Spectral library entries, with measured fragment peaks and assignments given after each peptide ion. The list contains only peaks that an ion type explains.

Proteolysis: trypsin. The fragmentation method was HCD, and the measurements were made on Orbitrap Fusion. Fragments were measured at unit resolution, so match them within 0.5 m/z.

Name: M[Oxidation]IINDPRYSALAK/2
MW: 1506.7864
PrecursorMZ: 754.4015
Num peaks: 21
129.07 92 y1-H2O+
136.03 66 immonium Y
147.07 61 y1+
200.13 49 y2-H2O+
218.14 45 y2+
233.18 69 a2+
243.21 46 b2-H2O+
261.08 39 b2+
374.18 25 b3+
453.25 25 y8++
589.22 25 b10++
603.32 29 b5+
624.36 29 y11++
745.34 85 precursor-H2O++
888.44 18 y8-NH3+
905.48 100 y8+
906.44 45 y8+ 13C
1134.44 18 y10+
1177.44 18 b10+
1247.66 36 y11+
1361.68 21 b12+
Reliability: firm

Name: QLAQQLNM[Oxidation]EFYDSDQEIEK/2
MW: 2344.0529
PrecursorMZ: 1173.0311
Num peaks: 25
129.10 66 y1-H2O+
136.02 39 immonium Y
147.18 41 y1+
214.20 81 a2+
242.08 61 b2+
258.08 67 y2-H2O+
276.03 87 y2+
313.17 100 b3+
389.28 70 y3+
424.18 78 b4-NH3+
441.14 70 b4+
518.31 44 y4+
552.27 100 b5-NH3+
646.29 58 y5+
665.29 81 b6-NH3+
666.22 42 b6-NH3+ 13C
761.31 55 y6+
848.44 57 y7+
963.30 94 y8+
964.45 65 y8+ 13C
1126.43 87 y9+
1273.56 79 y10+
1274.48 38 y10+ 13C
1402.45 64 y11+
1663.63 47 y13+
Reliability: firm